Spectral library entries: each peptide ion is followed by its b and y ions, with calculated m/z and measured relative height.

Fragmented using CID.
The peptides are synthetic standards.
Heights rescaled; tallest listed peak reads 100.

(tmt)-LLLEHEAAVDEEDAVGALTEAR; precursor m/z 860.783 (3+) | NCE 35
<pre>
#1 246.156=2 [y2]
#2 343.254=2 [b1]
#3 375.199=3 [y3]
#4 418.266=19 [b5++]
#5 456.338=4 [b2]
#6 476.246=12 [y4]
#7 482.787=40 [b6++]
#8 518.305=39 [b7++]
#9 553.824=53 [b8++]
#10 569.422=6 [b3]
#11 589.330=25 [y5]
#12 603.358=16 [b9++]
#13 660.367=49 [y6]
#14 698.465=19 [b4]
#15 717.389=100 [y7]
#16 725.393=21 [b11++]
#17 789.914=20 [b12++]
#18 816.457=33 [y8]
#19 835.524=7 [b5]
#20 847.428=12 [b13++]
#21 882.946=78 [b14++]
#22 887.495=22 [y9]
#23 932.481=48 [b15++]
#24 941.943=2 [y18++]
#25 960.991=47 [b16++]
#26 964.567=6 [b6]
#27 996.510=42 [b17++]
#28 1002.521=25 [y10]
#29 1035.604=6 [b7]
#30 1053.052=24 [b18++]
#31 1103.576=11 [b19++]
#32 1106.641=6 [b8]
#33 1131.564=17 [y11]
#34 1168.097=9 [b20++]
#35 1203.615=7 [b21++]
#36 1205.709=9 [b9]
#37 1260.607=13 [y12]
#38 1320.736=3 [b10]
#39 1375.634=26 [y13]
#40 1474.702=8 [y14]
#41 1545.739=4 [y15]
#42 1616.776=3 [y16]
</pre>

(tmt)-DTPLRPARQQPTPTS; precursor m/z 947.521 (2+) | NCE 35
<pre>
#1 345.197=2 [b1]
#2 446.245=1 [b2]
#3 619.834=1 [y11++]
#4 696.899=2 [b10++]
#5 724.902=4 [y13++]
#6 745.425=2 [b11++]
#7 758.368=2 [y7]
#8 775.426=100 [y14++]
#9 795.949=1 [b12++]
#10 812.483=2 [b5]
#11 895.000=5 [b14++]
#12 909.536=2 [b6]
#13 914.469=2 [y8]
#14 1082.559=7 [y10]
</pre>

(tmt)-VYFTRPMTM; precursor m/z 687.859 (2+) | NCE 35
<pre>
#1 251.106=7 [y2]
#2 329.239=45 [b1]
#3 382.146=2 [y3]
#4 442.212=1 [y7++]
#5 448.763=37 [b5++]
#6 479.199=21 [y4]
#7 492.302=25 [b2]
#8 497.290=2 [b6++]
#9 562.810=14 [b7++]
#10 613.334=38 [b8++]
#11 635.300=11 [y5]
#12 639.370=31 [b3]
#13 736.348=12 [y6]
#14 740.418=16 [b4]
#15 883.416=26 [y7]
#16 896.519=18 [b5]
#17 1046.480=100 [y8]
#18 1124.612=2 [b7]
</pre>

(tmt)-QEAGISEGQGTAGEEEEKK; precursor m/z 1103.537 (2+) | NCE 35
<pre>
#1 358.229=20 [b1]
#2 487.271=55 [b2]
#3 558.308=36 [b3]
#4 615.330=72 [b4]
#5 728.414=74 [b5]
#6 739.834=1 [y14++]
#7 791.378=5 [y6]
#8 796.376=1 [y15++]
#9 815.446=30 [b6]
#10 824.887=2 [y16++]
#11 848.400=2 [y7]
#12 860.405=5 [y17++]
#13 919.437=3 [y8]
#14 944.489=74 [b7]
#15 1001.510=18 [b8]
#16 1020.484=21 [y9]
#17 1030.484=6 [b18++]
#18 1077.506=67 [y10]
#19 1129.569=36 [b9]
#20 1186.590=18 [b10]
#21 1205.564=7 [y11]
#22 1262.586=100 [y12]
#23 1287.638=2 [b11]
#24 1391.629=24 [y13]
#25 1415.696=3 [b13]
#26 1478.661=76 [y14]
#27 1544.739=1 [b14]
#28 1591.745=7 [y15]
#29 1648.766=24 [y16]
#30 1673.782=2 [b15]
#31 1719.803=28 [y17]
#32 1802.824=1 [b16]
#33 1848.846=14 [y18]
</pre>

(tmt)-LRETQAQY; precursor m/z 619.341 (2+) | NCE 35
<pre>
#1 182.081=1 [y1]
#2 310.140=3 [y2]
#3 343.254=4 [b1]
#4 365.226=3 [b4++]
#5 381.177=4 [y3]
#6 429.256=19 [b5++]
#7 448.217=2 [y7++]
#8 464.774=24 [b6++]
#9 499.355=5 [b2]
#10 509.235=6 [y4]
#11 528.804=100 [b7++]
#12 610.283=62 [y5]
#13 628.398=4 [b3]
#14 729.446=4 [b4]
#15 857.504=8 [b5]
#16 895.427=3 [y7]
#17 928.541=15 [b6]
#18 1056.600=4 [b7]
</pre>

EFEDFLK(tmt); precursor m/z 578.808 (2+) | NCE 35
<pre>
#1 277.118=2 [b2]
#2 376.276=100 [y1]
#3 406.161=4 [b3]
#4 440.753=3 [y5++]
#5 489.360=62 [y2]
#6 514.287=3 [y6++]
#7 521.188=8 [b4]
#8 636.428=15 [y3]
#9 668.256=19 [b5]
#10 751.455=9 [y4]
#11 781.340=23 [b6]
#12 880.498=4 [y5]
</pre>

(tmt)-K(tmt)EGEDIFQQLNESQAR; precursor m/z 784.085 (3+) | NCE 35
<pre>
#1 358.739=6 [b2++]
#2 374.215=1 [y3]
#3 387.250=1 [b3++]
#4 451.771=8 [b4++]
#5 461.247=13 [y4]
#6 473.241=3 [y8++]
#7 509.284=100 [b5++]
#8 565.827=24 [b6++]
#9 587.428=2 [b1]
#10 590.289=5 [y5]
#11 610.805=1 [y10++]
#12 639.361=18 [b7++]
#13 703.390=24 [b8++]
#14 704.332=34 [y6]
#15 716.471=2 [b2]
#16 767.419=21 [b9++]
#17 773.492=1 [b3]
#18 817.416=18 [y7]
#19 823.961=19 [b10++]
#20 880.983=10 [b11++]
#21 882.413=2 [y15++]
#22 902.535=1 [b4]
#23 945.475=23 [y8]
#24 989.020=4 [b13++]
#25 1017.562=5 [b5]
#26 1053.049=3 [b14++]
#27 1073.533=11 [y9]
#28 1088.568=7 [b15++]
#29 1130.646=5 [b6]
#30 1220.602=10 [y10]
#31 1277.714=4 [b7]
#32 1333.686=14 [y11]
#33 1405.773=2 [b8]
#34 1448.713=2 [y12]
#35 1634.777=1 [y14]
</pre>

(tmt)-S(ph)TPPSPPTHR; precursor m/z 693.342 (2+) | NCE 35
<pre>
#1 304.169=5 [y5++]
#2 312.178=5 [y2]
#3 396.212=3 [y7++]
#4 397.169=13 [b1]
#5 413.226=2 [y3]
#6 444.738=1 [y8++]
#7 495.262=3 [y9++]
#8 498.216=9 [b2]
#9 510.278=5 [y4]
#10 595.269=34 [b3]
#11 606.287=13 [b9++]
#12 607.331=100 [y5]
#13 779.354=34 [b5]
#14 791.416=6 [y7]
#15 876.407=2 [b6]
#16 888.469=97 [y8]
#17 989.516=23 [y9]
#18 1211.566=15 [b9]
</pre>

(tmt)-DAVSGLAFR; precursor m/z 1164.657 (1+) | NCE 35
<pre>
#1 345.197=1 [b1]
#2 416.234=2 [b2]
#3 515.303=4 [b3]
#4 563.330=2 [y5]
#5 602.335=3 [b4]
#6 650.362=1 [y6]
#7 659.356=6 [b5]
#8 749.430=1 [y7]
#9 772.440=13 [b6]
#10 820.468=100 [y8]
#11 843.477=19 [b7]
#12 990.546=16 [b8]
</pre>

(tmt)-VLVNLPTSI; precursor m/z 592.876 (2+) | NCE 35
<pre>
#1 219.134=3 [y2]
#2 417.234=75 [y4]
#3 442.323=1 [b2]
#4 530.318=5 [y5]
#5 541.391=9 [b3]
#6 644.361=6 [y6]
#7 655.434=7 [b4]
#8 743.430=1 [y7]
#9 768.518=100 [b5]
#10 856.514=1 [y8]
#11 966.619=8 [b7]
#12 1053.651=1 [b8]
</pre>

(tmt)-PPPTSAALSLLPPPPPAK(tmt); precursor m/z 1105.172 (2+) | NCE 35
<pre>
#1 376.276=2 [y1]
#2 544.366=5 [y3]
#3 641.418=10 [y4]
#4 709.408=1 [b5]
#5 738.471=50 [y5]
#6 780.445=2 [b6]
#7 835.524=16 [y6]
#8 851.482=3 [b7]
#9 932.577=86 [y7]
#10 964.567=8 [b8]
#11 1045.661=7 [y8]
#12 1051.599=10 [b9]
#13 1158.745=1 [y9]
#14 1164.683=19 [b10]
#15 1245.777=3 [y10]
#16 1277.767=100 [b11]
#17 1374.819=4 [b12]
#18 1471.872=1 [b13]
</pre>

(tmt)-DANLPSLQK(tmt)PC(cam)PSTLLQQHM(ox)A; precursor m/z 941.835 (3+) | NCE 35
<pre>
#1 345.197=4 [b1]
#2 374.149=4 [y3]
#3 502.208=2 [y4]
#4 530.277=11 [b3]
#5 643.361=17 [b4]
#6 699.829=6 [y12++]
#7 713.427=100 [b9++]
#8 743.350=4 [y6]
#9 761.953=2 [b10++]
#10 827.446=4 [b6]
#11 841.969=11 [b11++]
#12 856.435=2 [y7]
#13 878.458=6 [y13++]
#14 984.535=13 [b14++]
#15 1041.077=30 [b15++]
#16 1042.545=6 [y16++]
#17 1068.589=6 [b8]
#18 1091.072=6 [y17++]
#19 1097.619=47 [b16++]
#20 1141.567=4 [y10]
#21 1147.614=4 [y18++]
#22 1161.648=49 [b17++]
#23 1204.635=2 [y19++]
#24 1225.677=66 [b18++]
#25 1240.154=4 [y20++]
#26 1294.207=2 [b19++]
#27 1301.598=4 [y11]
#28 1398.650=13 [y12]
#29 1425.847=6 [b9]
</pre>

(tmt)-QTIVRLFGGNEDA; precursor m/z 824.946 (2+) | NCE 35
<pre>
#1 358.229=4 [b1]
#2 459.276=3 [b2]
#3 544.345=4 [b7++]
#4 572.361=5 [b3]
#5 658.388=6 [b10++]
#6 671.429=4 [b4]
#7 709.279=10 [y7]
#8 722.909=18 [b11++]
#9 780.423=100 [b12++]
#10 940.614=2 [b6]
#11 978.464=3 [y9]
#12 1077.532=4 [y10]
#13 1087.682=4 [b7]
#14 1144.704=1 [b8]
#15 1190.616=3 [y11]
#16 1291.664=7 [y12]
</pre>